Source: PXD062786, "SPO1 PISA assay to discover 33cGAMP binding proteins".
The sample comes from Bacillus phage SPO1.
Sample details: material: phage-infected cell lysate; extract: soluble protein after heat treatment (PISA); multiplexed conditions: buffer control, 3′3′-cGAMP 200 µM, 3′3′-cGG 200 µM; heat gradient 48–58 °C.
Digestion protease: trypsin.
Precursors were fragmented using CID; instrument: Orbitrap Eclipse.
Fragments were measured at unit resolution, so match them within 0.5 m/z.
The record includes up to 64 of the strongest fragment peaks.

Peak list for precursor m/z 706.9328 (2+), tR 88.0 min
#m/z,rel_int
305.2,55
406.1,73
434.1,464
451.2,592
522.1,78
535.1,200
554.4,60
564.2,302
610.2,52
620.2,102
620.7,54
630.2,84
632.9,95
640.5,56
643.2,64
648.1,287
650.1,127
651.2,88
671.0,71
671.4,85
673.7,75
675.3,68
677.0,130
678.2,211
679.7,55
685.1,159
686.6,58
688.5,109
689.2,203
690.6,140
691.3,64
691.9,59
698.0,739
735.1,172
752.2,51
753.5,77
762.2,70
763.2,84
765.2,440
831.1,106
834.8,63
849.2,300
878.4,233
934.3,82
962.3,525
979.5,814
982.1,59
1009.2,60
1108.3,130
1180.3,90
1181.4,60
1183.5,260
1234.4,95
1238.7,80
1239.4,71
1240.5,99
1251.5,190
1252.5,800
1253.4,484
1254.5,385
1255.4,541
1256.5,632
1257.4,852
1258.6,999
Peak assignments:
451.2  y1 +K[+304.2071]
564.2  y2 +L
678.2  y3 +N
765.2  y4 +S
878.4  y5 +L
979.5  y6 +T
434.1  b1 +[+304.2071]-E
535.1  b2 +T
648.1  b3 +L
735.1  b4 +S
849.2  b5 +N
962.3  b6 +L
630.2  b3-H2O
406.1  a1
620.2  a3
934.3  a6
698.0  precursor-H2O^2+
Peptide matches:
1. [+304.2071]-ETLSNLK[+304.2071] 0.99
Modifications: a TMTpro tag on the N-terminus and a TMTpro tag on K7; Molecular formula: C50[13C]14H111N11[15N]4O19; Precursor mass error: -1.5 ppm; Backbone bonds with an ion: 6 of 6; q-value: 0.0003; Measured neutral mass: 1411.851 Da